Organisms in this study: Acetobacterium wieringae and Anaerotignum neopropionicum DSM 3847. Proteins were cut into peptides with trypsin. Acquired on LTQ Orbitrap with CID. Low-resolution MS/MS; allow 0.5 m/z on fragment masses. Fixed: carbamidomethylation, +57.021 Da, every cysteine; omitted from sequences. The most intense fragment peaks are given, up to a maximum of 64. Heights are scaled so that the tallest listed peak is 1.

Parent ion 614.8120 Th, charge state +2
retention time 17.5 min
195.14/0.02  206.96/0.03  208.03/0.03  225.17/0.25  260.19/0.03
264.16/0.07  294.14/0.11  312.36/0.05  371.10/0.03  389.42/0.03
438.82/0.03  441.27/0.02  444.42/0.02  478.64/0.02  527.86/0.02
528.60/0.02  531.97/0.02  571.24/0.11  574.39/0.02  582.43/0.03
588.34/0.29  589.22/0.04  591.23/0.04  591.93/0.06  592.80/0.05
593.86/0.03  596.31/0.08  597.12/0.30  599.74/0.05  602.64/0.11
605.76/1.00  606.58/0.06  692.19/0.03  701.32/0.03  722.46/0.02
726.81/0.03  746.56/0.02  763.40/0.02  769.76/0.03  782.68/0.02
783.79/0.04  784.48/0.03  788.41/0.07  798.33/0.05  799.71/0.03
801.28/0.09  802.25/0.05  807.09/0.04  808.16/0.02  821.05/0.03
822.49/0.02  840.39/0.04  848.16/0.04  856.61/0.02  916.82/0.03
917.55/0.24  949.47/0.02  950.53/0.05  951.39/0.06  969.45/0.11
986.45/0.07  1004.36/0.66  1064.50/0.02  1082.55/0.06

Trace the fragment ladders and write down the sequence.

For precursor m/z 614.8120 and charge 2+: neutral mass 1227.609 Da.

For the y series, read from the C-terminus and start from water plus a proton (19.018):
y2 260.19: +241.17 = a gap (could be K/Q + L/I, in either order)
y3 389.42: +129.23 = E
y5 602.64: +213.22 = a gap (could be G + R, or N + V, in either order)
y6 701.32: +98.68 = V
y7 788.41: +87.09 = S
y8 917.55: +129.14 = E
y9 1004.36: +86.81 = S
Spacing between the final y ion and MH+: 224.26 = a gap (could be H + S, in either order)

Start at 1.007 (a proton) and follow the b series from the N-terminus:
b2 225.17: +224.16 = a gap (could be H + S, in either order)
b3 312.36: +87.19 = S
b4 441.27: +128.91 = E
b ion 840.39: +399.12 = a stretch that the mass alone does not identify
b ion 969.45: +129.06 = E
b ion 1082.55: +113.10 = L/I
Between the last b ion and the whole peptide (MH+ - H2O): 128.06 = K/Q

Reading, N- to C-terminus: <gap 224.16>SESV<gap 213.22>EL(K/Q) (unresolved stretches are given as masses). L = Leu or Ile.

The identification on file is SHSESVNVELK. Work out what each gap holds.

SH weighs 224.091, for the gap of 224.16.
NV weighs 213.111, for the gap of 213.22.
Whole peptide: calculated 1227.610 Da, measured 1227.609.

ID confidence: high
Peak identities: b2 (225.17) | y2 (260.19) | b3-H2O (294.14) | b3 (312.36) | y3 (389.42) | b4 (441.27) | y10²⁺ (571.24) | y5 (602.64) | precursor-H2O²⁺ (605.76) | y6 (701.32) | y7 (788.41) | b8-H2O (822.49) | b8 (840.39) | y8 (917.55) | b9-H2O (951.39) | b9 (969.45) | y9 (1004.36) | b10-H2O (1064.50) | b10 (1082.55)